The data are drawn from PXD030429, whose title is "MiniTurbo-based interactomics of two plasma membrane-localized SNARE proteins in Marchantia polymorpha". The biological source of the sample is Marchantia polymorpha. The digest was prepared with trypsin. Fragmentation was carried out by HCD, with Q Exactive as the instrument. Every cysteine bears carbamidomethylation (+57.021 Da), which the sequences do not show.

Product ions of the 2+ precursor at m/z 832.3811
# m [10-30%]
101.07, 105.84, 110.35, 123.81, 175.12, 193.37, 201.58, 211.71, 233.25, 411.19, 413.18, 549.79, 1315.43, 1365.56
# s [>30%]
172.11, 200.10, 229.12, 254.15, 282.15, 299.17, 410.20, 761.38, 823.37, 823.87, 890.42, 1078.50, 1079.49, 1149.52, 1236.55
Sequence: QAVESAGMESEQELR 99%
Monoisotopic mass: 1662.7519 Da; Precursor error: -2.6 ppm; Bond coverage: 8 of 14; Residues the ladder does not order: Q1-A2, G7-M8, S10-L14
Fragment assignments: y1 (175.12), y6 (761.38), y7 (890.42), y9 (1078.50), y10 (1149.52), y11 (1236.55), b2 (200.10), b3 (299.17), b3-NH3 (282.15), b4-H2O (410.20), b4-NH3 (411.19), a1 (101.07), a2 (172.11), prec-H2O 2+ (823.37), prec-NH3 2+ (823.87), internal VE (229.12)